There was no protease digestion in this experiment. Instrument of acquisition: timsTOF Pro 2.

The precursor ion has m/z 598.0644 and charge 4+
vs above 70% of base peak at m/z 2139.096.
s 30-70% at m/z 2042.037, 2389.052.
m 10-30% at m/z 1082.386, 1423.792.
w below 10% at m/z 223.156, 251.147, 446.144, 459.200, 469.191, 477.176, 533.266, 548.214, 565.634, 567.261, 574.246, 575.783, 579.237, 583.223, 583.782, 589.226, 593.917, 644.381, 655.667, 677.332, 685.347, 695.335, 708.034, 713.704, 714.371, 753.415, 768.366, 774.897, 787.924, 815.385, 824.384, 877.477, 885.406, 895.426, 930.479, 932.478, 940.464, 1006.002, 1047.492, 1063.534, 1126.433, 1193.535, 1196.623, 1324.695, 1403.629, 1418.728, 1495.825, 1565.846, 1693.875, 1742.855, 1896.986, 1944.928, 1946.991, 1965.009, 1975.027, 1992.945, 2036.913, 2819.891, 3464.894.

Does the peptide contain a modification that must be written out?
None to report.

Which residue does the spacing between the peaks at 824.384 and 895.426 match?
Measured gap 71.042 versus residue mass 71.037: a match to alanine (A).

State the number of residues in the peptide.
21 amino acid residues.

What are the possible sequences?
HLPPSYEAAVKSELNRYSSLK
Certainty: 99%
Competing matches: none in contention

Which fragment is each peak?
2139.096 = y19 | 2042.037 = y18 | 1423.792 = y12 | 1565.846 = y14 | 824.384 = b7 | 713.704 = y19^3 | 1324.695 = y11 | 1944.928 = y17 | 1196.623 = y10 | 251.147 = b2 | 774.897 = y14-17^2 | 695.335 = b6 | 574.246 = internal PPSYE | 223.156 = a2 | 565.634 = y15^3 | 533.266 = b10^2 | 1047.492 = b10-18 | 895.426 = b8 | 753.415 = y6 | 677.332 = b6-18

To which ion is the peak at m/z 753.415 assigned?
That peak, m/z 753.415, is y6: the last 6 residues (RYSSLK), charge 1+.